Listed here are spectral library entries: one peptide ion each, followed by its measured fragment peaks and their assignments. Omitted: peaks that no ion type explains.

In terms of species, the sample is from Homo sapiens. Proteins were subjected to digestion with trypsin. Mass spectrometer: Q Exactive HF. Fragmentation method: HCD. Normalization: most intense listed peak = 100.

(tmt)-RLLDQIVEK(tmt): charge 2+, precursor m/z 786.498
230.170 | 91 <whole tag>
376.276 | 46 <y1+>
386.271 | 21 <b1+>
482.329 | 10 <b2-NH3+>
499.356 | 5 <b2+>
505.318 | 23 <y2+>
584.445 | 5 <a3+>
595.413 | 9 <b3-NH3+>
604.387 | 20 <y3+>
612.439 | 9 <b3+>
710.440 | 34 <b4-NH3+>
717.471 | 7 <y4+>
727.466 | 100 <b4+>
777.984 | 35 <prec-NH3++>
827.519 | 7 <y5-H2O+>
828.502 | 9 <y5-NH3+>
838.498 | 18 <b5-NH3+>
845.529 | 27 <y5+>
855.524 | 7 <b5+>
951.582 | 12 <b6-NH3+>
960.557 | 6 <y6+>
1039.684 | 5 <a7+>
1050.650 | 6 <b7-NH3+>
1067.677 | 4 <b7+>
1073.641 | 5 <y7+>
1168.725 | 9 <a8+>
1179.693 | 4 <b8-NH3+>
1186.724 | 9 <y8+>
1196.720 | 13 <b8+>
Certainty: 99%

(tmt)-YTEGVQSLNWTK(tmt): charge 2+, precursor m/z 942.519
159.092 | 7 <imm W>
228.134 | 2 <int VQ>
230.170 | 100 <whole tag>
231.098 | 2 <int TE>
288.119 | 2 <int TEG>
365.238 | 17 <a1+>
376.275 | 27 <y1+>
393.233 | 25 <b1+>
459.312 | 2 <y2-H2O+>
466.286 | 6 <a2+>
476.270 | 2 <b2-H2O+>
477.323 | 27 <y2+>
494.281 | 15 <b2+>
595.329 | 9 <a3+>
605.313 | 2 <b3-H2O+>
623.324 | 22 <b3+>
652.351 | 2 <a4+>
663.402 | 18 <y3+>
680.345 | 36 <b4+>
751.418 | 17 <a5+>
760.417 | 3 <y4-NH3+>
777.445 | 16 <y4+>
779.413 | 25 <b5+>
879.477 | 4 <a6+>
889.461 | 2 <b6-H2O+>
890.530 | 6 <y5+>
907.472 | 20 <b6+>
966.508 | 4 <a7+>
976.495 | 7 <b7-H2O+>
977.561 | 8 <y6+>
994.504 | 14 <b7+>
1079.593 | 3 <a8+>
1088.594 | 3 <y7-NH3+>
1089.578 | 4 <b8-H2O+>
1105.620 | 5 <y7+>
1107.589 | 5 <b8+>
1193.633 | 2 <a9+>
1221.631 | 11 <b9+>
1261.711 | 5 <y9+>
1379.714 | 2 <a10+>
1390.756 | 2 <y10+>
1407.709 | 2 <b10+>
1491.804 | 3 <y11+>
Certainty: 99%

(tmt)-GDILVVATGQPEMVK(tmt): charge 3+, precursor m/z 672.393
145.097 | 4 <int AT-CO>
158.092 | 4 <int GQ-CO>
159.076 | 8 <int TG>
171.113 | 3 <int VA>
173.092 | 7 <int AT>
186.087 | 5 <int GQ>
199.108 | 16 <int PE-CO>
209.092 | 3 <int PE-H2O>
227.103 | 24 <int PE>
230.170 | 29 <whole tag>
287.135 | 4 <int TGQ>
358.143 | 9 <int PEM>
376.276 | 45 <y1+>
402.218 | 30 <b2+>
475.344 | 29 <y2+>
487.308 | 5 <a3+>
515.303 | 40 <b3+>
600.392 | 9 <a4+>
606.385 | 30 <y3+>
628.387 | 100 <b4+>
699.460 | 11 <a5+>
717.417 | 4 <y4-H2O+>
727.455 | 93 <b5+>
735.427 | 14 <y4+>
798.527 | 3 <a6+>
826.523 | 23 <b6+>
832.480 | 38 <y5+>
897.560 | 10 <b7+>
Certainty: 99%

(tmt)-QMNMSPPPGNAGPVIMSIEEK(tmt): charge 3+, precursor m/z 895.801
155.082 | 20 <int PG>
169.134 | 44 <int PV-CO>
195.113 | 7 <int PP>
197.129 | 25 <int PV>
226.119 | 5 <int AGP>
230.170 | 68 <whole tag>
252.134 | 5 <int PPG>
254.150 | 10 <int GPV>
269.124 | 6 <int PGN>
310.213 | 7 <int PVI>
330.234 | 8 <a1+>
349.187 | 6 <int PPPG>
358.229 | 28 <b1+>
366.177 | 11 <int PPGN>
376.276 | 67 <y1+>
437.214 | 14 <int PPGNA>
463.230 | 10 <int PPPGN>
487.308 | 5 <y2-H2O+>
489.269 | 21 <b2+>
494.236 | 6 <int PPGNAG>
505.318 | 37 <y2+>
534.267 | 13 <int PPPGNA>
575.318 | 7 <a3+>
603.313 | 55 <b3+>
616.351 | 8 <y3-H2O+>
634.361 | 47 <y3+>
706.359 | 19 <a4+>
734.353 | 49 <b4+>
747.445 | 17 <y4+>
793.390 | 25 <a5+>
803.374 | 47 <b5-H2O+>
821.385 | 100 <b5+>
834.477 | 40 <y5+>
900.427 | 5 <b6-H2O+>
918.437 | 6 <b6+>
965.518 | 40 <y6+>
1078.603 | 16 <y7+>
1274.724 | 6 <y9+>
1283.607 | 5 <b10+>
1331.745 | 5 <y10+>
1411.667 | 7 <b12+>
Certainty: 99%

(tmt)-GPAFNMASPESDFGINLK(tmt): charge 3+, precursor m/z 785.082
120.081 | 42 <imm F>
143.118 | 5 <int GI-CO>
157.097 | 5 <int SP-CO>
167.082 | 4 <int SP-H2O>
171.113 | 3 <int GI>
185.092 | 7 <int SP>
199.108 | 22 <int PE-CO>
200.139 | 3 <int IN-CO>
227.103 | 28 <int PE>
228.134 | 2 <int IN>
230.170 | 44 <whole tag>
262.118 | 6 <int FN>
285.156 | 3 <int GIN>
287.192 | 11 <b1+>
296.124 | 7 <int SPE-H2O>
314.135 | 14 <int SPE>
376.276 | 58 <y1+>
427.287 | 12 <a3+>
429.162 | 24 <int PESD>
455.281 | 34 <b3+>
489.360 | 28 <y2+>
574.356 | 14 <a4+>
586.376 | 7 <y3-NH3+>
602.350 | 31 <b4+>
603.403 | 55 <y3+>
633.251 | 4 <int PESDFG>
688.398 | 11 <a5+>
716.393 | 100 <b5+>
716.487 | 11 <y4+>
756.481 | 3 <y5-NH3+>
773.508 | 27 <y5+>
819.439 | 18 <a6+>
847.433 | 38 <b6+>
890.476 | 11 <a7+>
918.470 | 33 <b7+>
920.577 | 12 <y6+>
977.508 | 14 <a8+>
987.493 | 8 <b8-H2O+>
1005.503 | 29 <b8+>
1035.604 | 3 <y7+>
1122.636 | 6 <y8+>
1348.733 | 3 <y10+>
Certainty: 99%